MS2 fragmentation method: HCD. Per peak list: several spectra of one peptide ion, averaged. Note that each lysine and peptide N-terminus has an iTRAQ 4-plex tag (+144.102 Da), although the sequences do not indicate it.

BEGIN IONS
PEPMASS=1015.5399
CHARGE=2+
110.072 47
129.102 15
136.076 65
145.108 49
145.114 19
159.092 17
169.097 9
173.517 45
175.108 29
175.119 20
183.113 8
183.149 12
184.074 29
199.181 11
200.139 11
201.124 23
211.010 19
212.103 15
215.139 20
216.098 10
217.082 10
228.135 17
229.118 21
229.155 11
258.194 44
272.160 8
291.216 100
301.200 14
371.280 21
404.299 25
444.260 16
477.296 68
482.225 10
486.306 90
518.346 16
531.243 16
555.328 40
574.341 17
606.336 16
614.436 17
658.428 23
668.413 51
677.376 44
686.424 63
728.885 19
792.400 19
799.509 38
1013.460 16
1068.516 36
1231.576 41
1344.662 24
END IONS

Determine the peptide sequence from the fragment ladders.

A precursor at m/z 1015.5399 with charge 2+ means a neutral mass of 2029.065 Da.

Here is the y series, read from the C-terminus and starting from water plus a proton (19.018):
y1 291.216: +272.198 = K(+144.10)
y2 477.296: +186.080 = W
y3 606.336: +129.040 = E
y4 677.376: +71.040 = A
y5 792.400: +115.024 = D
y7 1068.516: +276.116 = a gap consistent with E + F
y8 1231.576: +163.060 = Y
y9 1344.662: +113.086 = L/I
Remainder from the last y ion to MH+: 685.41 = unidentified residues

b fragments, read from the N-terminus, starting with one proton (1.007):
b1 258.194: +257.187 = L/I with the terminal +144.10
b2 371.280: +113.086 = L/I
b3 486.306: +115.026 = D
b5 686.424: +200.118 = a gap consistent with L/I + S, or T + V
b6 799.509: +113.085 = L/I

Reading, N- to C-terminus: LLD<200.118>LY<276.116>DAEWK (unresolved stretches are given as masses). Any L could be I.

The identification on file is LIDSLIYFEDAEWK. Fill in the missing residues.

200.118: SL, 200.116 by calculation
276.116: FE, 276.111 by calculation
The whole peptide comes to 2029.065 Da, against 2029.065 measured.

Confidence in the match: very strong
Assignments:
- 291.216: y1
- 477.296: y2
- 606.336: y3
- 677.376: y4
- 792.400: y5
- 1068.516: y7
- 1231.576: y8
- 1344.662: y9
- 258.194: b1
- 371.280: b2
- 486.306: b3
- 686.424: b5
- 799.509: b6
- 555.328: b4-H2O
- 668.413: b5-H2O
- 658.428: a5
- 183.113: internal-SL-H2O
- 201.124: internal-SL
- 229.118: internal-ID
- 136.076: imm Y
- 159.092: imm W
- 145.108: intact tag